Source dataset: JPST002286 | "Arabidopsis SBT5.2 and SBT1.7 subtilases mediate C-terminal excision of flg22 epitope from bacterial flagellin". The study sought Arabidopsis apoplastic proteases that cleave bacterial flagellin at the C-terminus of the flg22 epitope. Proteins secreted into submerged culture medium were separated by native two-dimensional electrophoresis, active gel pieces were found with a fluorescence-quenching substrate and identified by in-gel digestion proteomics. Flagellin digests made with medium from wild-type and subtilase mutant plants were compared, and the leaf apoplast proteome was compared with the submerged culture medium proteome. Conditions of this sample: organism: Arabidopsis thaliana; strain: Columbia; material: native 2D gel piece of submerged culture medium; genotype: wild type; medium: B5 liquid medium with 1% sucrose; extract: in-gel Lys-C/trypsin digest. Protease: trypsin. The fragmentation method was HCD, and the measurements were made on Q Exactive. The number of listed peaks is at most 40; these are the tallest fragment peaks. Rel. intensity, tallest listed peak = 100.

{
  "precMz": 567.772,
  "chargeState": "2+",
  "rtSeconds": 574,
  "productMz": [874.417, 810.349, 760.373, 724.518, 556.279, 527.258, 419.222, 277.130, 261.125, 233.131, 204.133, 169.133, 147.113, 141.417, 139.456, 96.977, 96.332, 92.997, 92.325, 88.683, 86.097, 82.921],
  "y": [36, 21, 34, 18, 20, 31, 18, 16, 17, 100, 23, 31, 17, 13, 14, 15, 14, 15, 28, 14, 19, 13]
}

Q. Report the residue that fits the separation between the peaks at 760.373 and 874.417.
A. Observed 114.044, residue mass 114.043, matched to asparagine (N).

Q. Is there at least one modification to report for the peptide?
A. Yes, it carries oxidation on M1.

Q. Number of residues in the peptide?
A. It has 11 residues.

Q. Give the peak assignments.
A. 147.113 is y1 +K | 204.133 is y2 +G | 419.222 is y5 +GSA | 556.279 is y6 +H | 760.373 is y8 +GF | 874.417 is y9 +N | 261.125 is b2 +M[Oxidation]I | 233.131 is a2 | 86.097 is immonium L/I

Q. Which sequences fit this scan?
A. M[Oxidation]INGFHGSAGK
Chance of being right: 0.99

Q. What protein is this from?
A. Jacalin-related lectin 9 (JAL9, F4IB95, Arabidopsis thaliana), residues 144 to 154; number of other genes with the same peptide: 3.

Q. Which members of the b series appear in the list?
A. b2.

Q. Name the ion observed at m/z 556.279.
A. Peak at m/z 556.279, assigned y6: the last 6 residues (HGSAGK), charge 1+.

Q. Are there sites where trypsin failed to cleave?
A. Count: 0.